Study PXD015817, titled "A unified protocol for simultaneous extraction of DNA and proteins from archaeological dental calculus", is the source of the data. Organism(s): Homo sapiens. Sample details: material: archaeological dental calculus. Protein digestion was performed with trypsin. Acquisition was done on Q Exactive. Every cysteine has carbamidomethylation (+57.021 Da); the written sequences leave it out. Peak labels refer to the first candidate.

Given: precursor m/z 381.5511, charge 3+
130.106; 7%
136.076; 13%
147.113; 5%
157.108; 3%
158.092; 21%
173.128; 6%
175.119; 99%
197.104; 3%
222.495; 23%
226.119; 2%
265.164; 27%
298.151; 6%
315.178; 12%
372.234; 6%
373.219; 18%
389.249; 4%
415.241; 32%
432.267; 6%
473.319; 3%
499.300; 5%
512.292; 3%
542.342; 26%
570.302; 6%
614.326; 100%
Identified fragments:
- y1 +R, 175.119
- y3 +TR, 432.267
- y4²⁺ +P, 265.164
- b3 +TGR, 315.178
- b3²⁺, 158.092
- b5 +LA, 499.300
- b6 +D, 614.326
- y1-H2O, 157.108
- y3-NH3, 415.241
- y4-NH3, 512.292
- b3-NH3, 298.151
Suggested sequence: TGRLADPTRR
Posterior probability: 99%
Theoretical neutral mass: 1141.6316 Da | Precursor error: -0.1 ppm | Share of listed intensity explained: 72% | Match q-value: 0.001 | Residues whose order the peaks leave open: T1-R3, L4-A5, T8-R9